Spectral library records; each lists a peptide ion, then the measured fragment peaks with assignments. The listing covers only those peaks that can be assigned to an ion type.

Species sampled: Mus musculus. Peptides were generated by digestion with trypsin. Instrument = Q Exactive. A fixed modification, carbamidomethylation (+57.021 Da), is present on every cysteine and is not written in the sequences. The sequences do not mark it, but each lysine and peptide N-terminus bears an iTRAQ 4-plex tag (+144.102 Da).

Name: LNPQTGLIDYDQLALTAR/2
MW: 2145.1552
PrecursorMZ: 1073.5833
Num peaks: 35
136.076 9 imm(Y)
145.108 36 cleaved tag
175.119 32 y1
226.118 25 int(PQ)
229.129 7 y2-17
230.198 16 a1
246.156 9 y2
258.193 29 b1
327.166 11 int(PQT)
330.177 8 y3-17
344.242 9 a2
347.203 11 y3
372.236 49 b2
384.188 9 int(PQTG)
407.155 8 int(YDQ)
460.287 12 y4
469.286 14 b3
497.274 8 int(PQTGL)
531.326 17 y5
569.353 10 a4
597.348 19 b4
644.408 10 y6
680.387 7 b5-18
754.457 7 y7-18
755.423 14 b6
772.467 100 y7
868.498 9 b7
887.496 13 y8
1050.557 84 y9
1165.584 36 y10
1278.669 25 y11
1391.750 10 y12
1448.771 26 y13
1549.818 23 y14
1774.934 22 y16
Estimated confidence: very high, 99%

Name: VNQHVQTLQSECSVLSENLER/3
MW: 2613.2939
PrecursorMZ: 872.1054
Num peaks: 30
101.071 9 imm(Q)
110.071 20 imm(H)
145.109 20 cleaved tag
175.119 55 y1
217.082 9 int(SE)
312.173 56 b4(2+)
331.125 9 int(SEN)
358.221 11 b2
361.707 25 b5(2+)
422.215 12 y7-17(2+)
425.736 55 b6(2+)
458.284 13 a3
467.255 91 b7-18(2+)
476.260 31 b7(2+)
486.280 63 b3
514.261 10 y4-17
531.289 20 y4
595.344 41 a4
596.834 9 b9(2+)
623.339 100 b4
660.334 9 y5
722.407 40 b5
747.364 49 y6
850.467 19 b6
860.448 47 y7
933.504 16 b7-18
959.516 16 y8
1046.550 26 y9
1206.579 29 y10
1422.656 18 y12
Estimated confidence: very high, 99%

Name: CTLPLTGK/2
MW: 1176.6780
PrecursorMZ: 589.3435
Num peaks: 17
145.108 27 cleaved tag
277.145 14 a1
291.215 40 y1
305.140 24 b1
348.236 34 y2
378.192 6 a2
388.176 8 b2-18
406.188 28 b2
449.284 43 y3
491.277 12 a3
501.262 6 b3-18
519.272 16 b3
562.369 13 y4
641.411 9 y5-18
659.421 100 y5
772.506 8 y6
873.552 7 y7
Estimated confidence: very high, 99%

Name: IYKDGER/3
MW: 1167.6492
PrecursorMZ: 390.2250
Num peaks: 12
112.087 12 imm(R-17)
136.076 31 imm(Y)
145.109 81 cleaved tag
158.093 25 y1-17
175.119 100 y1
286.151 11 y2-18
361.183 86 y3
374.707 13 y5(2+)
404.744 22 b4(2+)
456.239 48 y6(2+)
476.210 10 y4
551.294 15 int(YKD)
Estimated confidence: very high, 99%

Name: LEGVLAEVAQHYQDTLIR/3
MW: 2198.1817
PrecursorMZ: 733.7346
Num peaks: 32
102.055 10 imm(E)
110.071 65 imm(H)
136.076 12 imm(Y)
145.108 23 cleaved tag
175.119 39 y1
201.087 14 int(AE)
230.197 8 a1
258.193 13 b1
271.176 9 y2-17
273.134 10 int(HY-28)
300.155 14 int(AEV)
301.129 12 int(HY)
314.171 10 int(LAE)
387.235 9 b2
444.257 43 b3
502.335 66 y4
515.331 39 a4
523.274 21 y8(2+)
543.326 100 b4
578.795 9 y9-17(2+)
617.363 18 y5
656.410 90 b5
727.449 58 b6
745.420 51 y6
856.490 90 b7
908.484 94 y7
955.559 21 b8
1026.592 13 b9
1045.543 58 y8
1156.570 13 y9-17
1173.600 17 y9
1244.637 26 y10
Estimated confidence: very high, 99%

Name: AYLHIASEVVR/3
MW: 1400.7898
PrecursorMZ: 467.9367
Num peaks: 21
110.071 100 imm(H)
136.076 10 imm(Y)
145.108 14 cleaved tag
158.092 12 y1-17
175.119 53 y1
216.146 9 b1
217.082 6 int(SE)
257.161 9 y2-17
270.108 7 int(ASE-18)
288.119 8 int(ASE)
315.180 17 b4(2+)
316.150 6 int(SEV)
373.256 11 y3
379.209 40 b2
464.299 26 a3
492.294 67 b3
589.330 31 y5
601.357 13 a4
629.353 10 b4
660.368 58 y6
773.452 19 y7
Estimated confidence: very high, 99%